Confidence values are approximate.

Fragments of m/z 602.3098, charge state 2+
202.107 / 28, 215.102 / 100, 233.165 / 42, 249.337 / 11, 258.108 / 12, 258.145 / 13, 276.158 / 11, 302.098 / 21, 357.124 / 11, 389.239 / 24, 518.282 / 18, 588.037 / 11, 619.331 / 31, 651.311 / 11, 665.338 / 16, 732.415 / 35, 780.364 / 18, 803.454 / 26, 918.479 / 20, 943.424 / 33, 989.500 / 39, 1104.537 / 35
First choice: VDADALTELEK (0.99)
Chemical formula: C51H86N12O21
Theoretical neutral mass: 1202.6030 Da
Share of listed intensity explained: 68%
Bond coverage: 9 of 10
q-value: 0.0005
Measured neutral mass: 1202.605 Da
Order not fixed by the main ion series: E10-K11
Interpreted peaks:
- b2, 215.102
- y9, 989.500
- y6, 732.415
- y10, 1104.537
- y5, 619.331
- y7, 803.454
- y3, 389.239
- int. DAD, 302.098
- y8, 918.479
- y4, 518.282
- a3, 258.145
- int. ADA, 258.108
- y2, 276.158

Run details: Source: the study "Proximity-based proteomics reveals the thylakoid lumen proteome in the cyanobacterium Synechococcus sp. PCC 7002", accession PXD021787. The study covers Synechococcus sp. and Picosynechococcus sp. PCC 7002. Sample details: strain: PCC 7002; material: cells; medium: A+ medium, 37 °C, continuous light; treatment: biotin-phenol 2.5 mM 30 min then H2O2 10 mM 1 min (APEX2 labelling); extract: streptavidin enrichment of biotinylated proteins, on-bead trypsin digest. Digested with trypsin. What were the spectra measured on? Q Exactive HF-X. Fragments with a clear isotope pattern were recalculated as singly charged ions.